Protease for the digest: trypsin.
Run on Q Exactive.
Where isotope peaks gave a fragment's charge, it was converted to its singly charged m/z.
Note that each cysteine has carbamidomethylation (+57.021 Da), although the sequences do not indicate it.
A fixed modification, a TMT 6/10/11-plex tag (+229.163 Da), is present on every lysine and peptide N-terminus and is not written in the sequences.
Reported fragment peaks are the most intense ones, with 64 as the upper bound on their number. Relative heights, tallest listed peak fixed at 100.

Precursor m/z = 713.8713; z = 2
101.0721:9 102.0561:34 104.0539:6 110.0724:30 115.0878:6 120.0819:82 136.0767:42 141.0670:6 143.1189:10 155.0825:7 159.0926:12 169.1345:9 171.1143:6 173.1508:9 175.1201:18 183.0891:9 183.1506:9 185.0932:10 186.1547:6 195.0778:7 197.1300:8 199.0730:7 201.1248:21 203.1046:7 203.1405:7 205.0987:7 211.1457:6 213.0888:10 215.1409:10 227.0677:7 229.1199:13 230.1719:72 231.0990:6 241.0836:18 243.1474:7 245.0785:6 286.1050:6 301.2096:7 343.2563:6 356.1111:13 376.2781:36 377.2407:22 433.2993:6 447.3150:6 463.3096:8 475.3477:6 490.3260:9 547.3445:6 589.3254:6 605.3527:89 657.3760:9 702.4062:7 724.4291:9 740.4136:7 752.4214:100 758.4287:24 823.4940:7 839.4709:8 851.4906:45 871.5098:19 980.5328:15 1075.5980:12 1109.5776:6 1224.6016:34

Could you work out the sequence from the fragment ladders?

The 2+ precursor at m/z 713.8713 corresponds to a neutral mass of 1425.728 Da.

b fragments, read from the N-terminus, starting with one proton (1.007):
b1 377.2407: +376.2334 = F with the terminal +229.16
b2 490.3260: +113.0853 = L/I
b3 605.3527: +115.0267 = D
b4 752.4214: +147.0687 = F
b5 851.4906: +99.0692 = V
b6 980.5328: +129.0422 = E
b7 1109.5776: +129.0448 = E
b8 1224.6016: +115.0240 = D
Delta mass, final b ion to full peptide (MH+ minus water): 184.12 = a gap that fits A + L/I (order open)

The steps fix FLDFVEED{184.12}, where a mass stands for residues that they leave open. L = Leu or Ile.

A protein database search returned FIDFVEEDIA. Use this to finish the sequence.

Gap 184.12 -> IA (184.121)
Peptide mass: 1425.723 Da (calculated).

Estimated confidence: very strong
Peak labels: 102.0561 [E immonium], 120.0819 [F immonium], 203.1405 [y2+], 230.1719 [cleaved tag], 377.2407 [b1+], 490.3260 [b2+], 605.3527 [b3+], 724.4291 [a4+], 752.4214 [b4+], 823.4940 [a5+], 851.4906 [b5+], 980.5328 [b6+], 1109.5776 [b7+], 1224.6016 [b8+]